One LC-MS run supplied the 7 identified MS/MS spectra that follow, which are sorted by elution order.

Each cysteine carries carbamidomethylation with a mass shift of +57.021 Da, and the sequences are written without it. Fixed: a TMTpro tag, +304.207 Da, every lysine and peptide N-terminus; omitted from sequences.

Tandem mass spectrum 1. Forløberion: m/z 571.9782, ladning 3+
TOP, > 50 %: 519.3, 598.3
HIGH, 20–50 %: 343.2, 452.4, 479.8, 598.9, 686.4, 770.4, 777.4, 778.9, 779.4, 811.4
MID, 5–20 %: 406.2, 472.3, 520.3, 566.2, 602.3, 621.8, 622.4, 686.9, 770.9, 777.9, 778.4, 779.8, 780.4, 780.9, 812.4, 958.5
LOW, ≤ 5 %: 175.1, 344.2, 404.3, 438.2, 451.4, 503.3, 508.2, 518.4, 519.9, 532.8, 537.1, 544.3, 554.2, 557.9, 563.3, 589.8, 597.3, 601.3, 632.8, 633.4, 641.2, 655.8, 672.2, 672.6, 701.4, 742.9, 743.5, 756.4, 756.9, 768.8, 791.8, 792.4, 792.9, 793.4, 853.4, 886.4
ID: VDNGGRPIEEPAR
Confidence: secure, 99%
Source protein: histidine kinase (KY5_1430c, A0A291Q4I7)
Species: Streptomyces formicae
Observed mass: 1712.913 Da
Assigned peaks:
175.1  y1
343.2  y3
404.3  b1
406.2  y7++
452.4  b6++
472.3  y4
519.3  b2
598.3  y11++
601.3  y5
621.8  b9++
633.4  b3
655.8  y12++
686.4  b10++
770.4  b12++
811.4  y7
812.4  y7 M+1

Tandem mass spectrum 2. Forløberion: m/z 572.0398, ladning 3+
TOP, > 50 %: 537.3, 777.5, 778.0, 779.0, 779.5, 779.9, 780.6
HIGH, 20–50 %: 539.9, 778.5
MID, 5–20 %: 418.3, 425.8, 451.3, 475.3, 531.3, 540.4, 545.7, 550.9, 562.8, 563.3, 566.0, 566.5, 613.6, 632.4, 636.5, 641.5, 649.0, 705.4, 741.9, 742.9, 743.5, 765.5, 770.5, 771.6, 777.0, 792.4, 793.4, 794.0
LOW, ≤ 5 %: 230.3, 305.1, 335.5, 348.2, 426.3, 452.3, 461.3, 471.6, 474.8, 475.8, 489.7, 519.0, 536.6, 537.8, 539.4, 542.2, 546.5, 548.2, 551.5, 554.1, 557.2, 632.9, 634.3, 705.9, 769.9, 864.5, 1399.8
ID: LKVEGQK
Confidence: probable, 90%
Source protein: Energy-dependent translational throttle protein EttA (ettA, A0A291Q8M3)
Species: Streptomyces formicae
Observed mass: 1713.098 Da
Assigned peaks:
418.3  b1
425.8  b2++
451.3  y1
452.3  y1 M+1
475.3  b3++
539.9  b4++
632.4  b6++
636.5  y3
649.0  y6++
765.5  y4
864.5  y5

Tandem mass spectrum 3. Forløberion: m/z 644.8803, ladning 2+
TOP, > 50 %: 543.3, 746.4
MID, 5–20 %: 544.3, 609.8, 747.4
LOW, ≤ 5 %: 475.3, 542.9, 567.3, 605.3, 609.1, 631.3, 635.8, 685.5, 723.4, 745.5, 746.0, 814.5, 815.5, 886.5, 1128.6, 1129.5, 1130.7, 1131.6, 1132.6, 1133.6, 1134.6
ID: GIGVDPGTLR
Confidence: probable, 90%
Source protein: D-alanyl-D-alanine carboxypeptidase (KY5_3125c, A0A291Q9J2)
Species: Streptomyces formicae
Observed mass: 1287.746 Da
Assigned peaks:
475.3  b2
543.3  y5
544.3  y5 M+1
635.8  prec-H2O++
746.4  b5
747.4  b5 M+1

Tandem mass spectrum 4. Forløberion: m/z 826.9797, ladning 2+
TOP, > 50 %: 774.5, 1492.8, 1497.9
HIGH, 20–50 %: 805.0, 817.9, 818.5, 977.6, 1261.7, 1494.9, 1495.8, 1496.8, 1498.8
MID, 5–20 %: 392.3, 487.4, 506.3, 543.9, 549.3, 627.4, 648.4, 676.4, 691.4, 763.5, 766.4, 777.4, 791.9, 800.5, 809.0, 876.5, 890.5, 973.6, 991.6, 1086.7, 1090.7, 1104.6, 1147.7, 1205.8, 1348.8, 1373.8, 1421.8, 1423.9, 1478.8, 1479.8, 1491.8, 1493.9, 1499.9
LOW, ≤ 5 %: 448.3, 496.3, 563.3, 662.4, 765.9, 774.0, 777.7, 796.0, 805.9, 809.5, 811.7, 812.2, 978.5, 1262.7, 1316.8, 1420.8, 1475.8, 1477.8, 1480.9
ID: SNGITLTITSVSR
Confidence: secure, 99%
Source protein: Lipoprotein (KY5_5145, A0A291QFC6)
Species: Streptomyces formicae
Observed mass: 1651.945 Da
Assigned peaks:
392.3  b1
448.3  y4
506.3  b2
549.3  y5
563.3  b3
648.4  a4
662.4  y6
676.4  b4
763.5  y7
777.4  b5
817.9  prec-H2O++
876.5  y8
890.5  b6
973.6  b7-H2O
977.6  y9
978.5  y9 M+1
991.6  b7
1086.7  b8-H2O
1090.7  y10
1104.6  b8
1147.7  y11
1205.8  b9
1261.7  y12
1262.7  y12 M+1
1373.8  b11-H2O
1478.8  b12
1479.8  b12 M+1

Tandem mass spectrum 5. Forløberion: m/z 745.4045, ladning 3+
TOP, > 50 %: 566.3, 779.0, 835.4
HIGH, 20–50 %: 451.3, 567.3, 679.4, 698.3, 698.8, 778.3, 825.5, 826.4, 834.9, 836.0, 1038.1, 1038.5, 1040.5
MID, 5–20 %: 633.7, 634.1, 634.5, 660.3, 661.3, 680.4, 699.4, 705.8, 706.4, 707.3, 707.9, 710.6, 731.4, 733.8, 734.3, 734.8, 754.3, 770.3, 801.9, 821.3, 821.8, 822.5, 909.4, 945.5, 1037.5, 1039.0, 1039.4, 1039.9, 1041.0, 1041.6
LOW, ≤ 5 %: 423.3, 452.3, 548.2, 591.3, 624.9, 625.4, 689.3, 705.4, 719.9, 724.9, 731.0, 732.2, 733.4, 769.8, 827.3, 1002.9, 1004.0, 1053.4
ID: GASAYAPENTFAAIDK
Confidence: probable, 90%
Source protein: Glycerophosphoryl diester phosphodiesterase (KY5_1899, A0A291Q610)
Species: Streptomyces formicae
Observed mass: 2233.192 Da
Assigned peaks:
451.3  y1
452.3  y1 M+1
566.3  y2
567.3  y2 M+1
591.3  b4
634.1  b10++
679.4  y3
680.4  y3 M+1
698.3  b11-H2O++
705.4  y10++
707.9  b11++
754.3  b5
778.3  b13++
825.5  b6
835.4  b14++

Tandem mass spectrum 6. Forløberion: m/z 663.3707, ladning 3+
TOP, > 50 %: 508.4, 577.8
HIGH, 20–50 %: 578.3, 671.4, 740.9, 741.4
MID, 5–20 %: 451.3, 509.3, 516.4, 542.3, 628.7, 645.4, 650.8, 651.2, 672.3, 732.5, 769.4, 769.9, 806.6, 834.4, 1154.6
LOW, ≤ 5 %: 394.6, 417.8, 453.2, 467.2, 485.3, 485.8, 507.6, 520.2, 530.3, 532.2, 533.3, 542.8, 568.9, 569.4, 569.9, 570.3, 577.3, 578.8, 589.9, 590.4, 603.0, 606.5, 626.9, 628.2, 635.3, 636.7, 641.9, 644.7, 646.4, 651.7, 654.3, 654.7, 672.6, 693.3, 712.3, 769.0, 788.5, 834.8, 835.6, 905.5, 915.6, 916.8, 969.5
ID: STLSIYNAYYGK
Confidence: secure, 99%
Source protein: Peptidase S8/S53 domain-containing protein (KY5_5080, A0A291QEW0)
Species: Streptomyces formicae
Observed mass: 1987.090 Da
Assigned peaks:
451.3  y1
485.3  b6++
508.4  y2
509.3  y2 M+1
542.3  b7++
577.8  b8++
606.5  b3
650.8  b9-H2O++ or b9-NH3++
671.4  y3
672.3  y3 M+1
693.3  b4
740.9  b10++
769.9  b11++
788.5  b5-H2O
806.6  b5
834.4  y4
905.5  y5
969.5  b6
1154.6  b8

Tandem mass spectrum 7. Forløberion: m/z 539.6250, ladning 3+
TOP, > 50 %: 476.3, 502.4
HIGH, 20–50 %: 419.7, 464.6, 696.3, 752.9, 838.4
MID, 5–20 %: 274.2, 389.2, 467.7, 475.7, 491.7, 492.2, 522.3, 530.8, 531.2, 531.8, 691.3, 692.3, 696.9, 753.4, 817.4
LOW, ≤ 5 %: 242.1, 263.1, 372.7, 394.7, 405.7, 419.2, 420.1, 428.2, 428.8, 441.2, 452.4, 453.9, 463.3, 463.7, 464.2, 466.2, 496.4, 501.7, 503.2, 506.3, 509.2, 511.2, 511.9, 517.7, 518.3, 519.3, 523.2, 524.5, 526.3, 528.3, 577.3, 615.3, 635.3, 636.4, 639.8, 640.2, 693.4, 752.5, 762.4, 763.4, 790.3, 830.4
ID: ADLSAYGVFDVR
Confidence: probable, 90%
Source protein: UTP--glucose-1-phosphate uridylyltransferase (KY5_0696c, A0A291Q2M0)
Species: Streptomyces formicae
Observed mass: 1615.853 Da
Assigned peaks:
274.2  y2
389.2  y3
419.7  y7-NH3++ or y7-H2O++
428.2  y7++
491.7  b7++
691.3  b4
762.4  b5
763.4  b5 M+1
838.4  y7-NH3

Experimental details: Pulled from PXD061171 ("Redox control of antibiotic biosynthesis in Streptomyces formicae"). Biological source: Streptomyces formicae. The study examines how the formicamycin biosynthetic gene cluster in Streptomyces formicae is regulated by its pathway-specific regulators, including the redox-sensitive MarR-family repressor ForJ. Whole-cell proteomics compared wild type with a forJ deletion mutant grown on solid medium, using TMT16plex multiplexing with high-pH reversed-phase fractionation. The sample: material: whole-cell biomass; medium: SFM agar; time: 5 days growth. Proteins were proteolysed with trypsin. Instrument = Orbitrap Eclipse; fragmentation = CID. Low-resolution MS/MS; allow 0.5 m/z on fragment masses.